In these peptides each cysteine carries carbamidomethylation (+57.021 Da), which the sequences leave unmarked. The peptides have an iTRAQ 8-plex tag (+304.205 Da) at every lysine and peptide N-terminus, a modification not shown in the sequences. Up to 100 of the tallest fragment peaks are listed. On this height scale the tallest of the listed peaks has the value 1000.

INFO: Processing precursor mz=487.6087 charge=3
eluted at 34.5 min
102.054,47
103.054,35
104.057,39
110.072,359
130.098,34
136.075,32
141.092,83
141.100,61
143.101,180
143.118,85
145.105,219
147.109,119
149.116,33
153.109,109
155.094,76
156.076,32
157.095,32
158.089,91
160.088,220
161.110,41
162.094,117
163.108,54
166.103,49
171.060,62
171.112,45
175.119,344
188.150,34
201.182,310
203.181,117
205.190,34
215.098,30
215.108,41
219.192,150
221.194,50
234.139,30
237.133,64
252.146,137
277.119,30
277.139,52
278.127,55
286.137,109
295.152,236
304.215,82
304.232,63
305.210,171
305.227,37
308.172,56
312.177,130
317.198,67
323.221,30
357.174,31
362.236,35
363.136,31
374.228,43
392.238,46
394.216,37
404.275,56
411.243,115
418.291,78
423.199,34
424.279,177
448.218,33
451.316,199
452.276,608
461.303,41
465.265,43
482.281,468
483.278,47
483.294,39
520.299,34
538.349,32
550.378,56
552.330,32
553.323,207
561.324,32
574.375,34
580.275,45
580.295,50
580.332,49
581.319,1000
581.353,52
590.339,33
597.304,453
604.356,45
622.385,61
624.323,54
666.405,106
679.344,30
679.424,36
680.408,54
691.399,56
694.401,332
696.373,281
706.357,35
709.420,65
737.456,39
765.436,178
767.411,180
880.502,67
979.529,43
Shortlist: {"FELAVDAVHR": 0.99}
Modified residues: only the fixed ones; Formula: C59[13C]7H105N18[15N]O18; Bonds covered: 9 of 9; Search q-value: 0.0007; Protein match: Ataxin-2-like protein (Atxn2l, Q7TQH0); Residues: 154-163; Neutral mass: 1459.804 Da; Order not shown by the fragments: none
Interpreted peaks:
immonium E	102.054
immonium H	110.072
int AV-CO	143.118
y1-NH3	158.089
int AV	171.112
y1	175.119
int VH	237.133
int AVD	286.137
y2-NH3	295.152
whole tag	305.210
int AVH	308.172
y2	312.177
int AVDA	357.174
y3-NH3	394.216
y3	411.243
a1	424.279
b1	452.276
y4	482.281
a2	553.323
y5-NH3	580.275
b2	581.319
y5	597.304
a3	666.405
y6-NH3	679.344
b3	694.401
y6	696.373
b4	765.436
y7	767.411
y8	880.502
b6	979.529

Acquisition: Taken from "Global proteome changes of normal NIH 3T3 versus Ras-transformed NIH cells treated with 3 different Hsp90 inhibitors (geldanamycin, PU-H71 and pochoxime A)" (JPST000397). Species sampled: Mus musculus. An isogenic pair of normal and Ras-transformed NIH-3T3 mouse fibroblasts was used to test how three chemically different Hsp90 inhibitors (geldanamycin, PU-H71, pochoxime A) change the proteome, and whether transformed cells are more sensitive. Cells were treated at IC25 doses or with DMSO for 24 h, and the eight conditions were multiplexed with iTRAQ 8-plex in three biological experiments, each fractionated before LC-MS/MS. Experimental condition: material: cultured fibroblast cells; time: 24 h treatment; medium: DMEM with 10% fetal bovine serum; mixed in run: normal NIH-3T3 and Ras-transformed NIH-3T3 cells treated with vehicle (DMSO), geldanamycin, PU-H71 or pochoxime A. The proteins were cleaved with trypsin. The peptides were measured on TripleTOF 5600.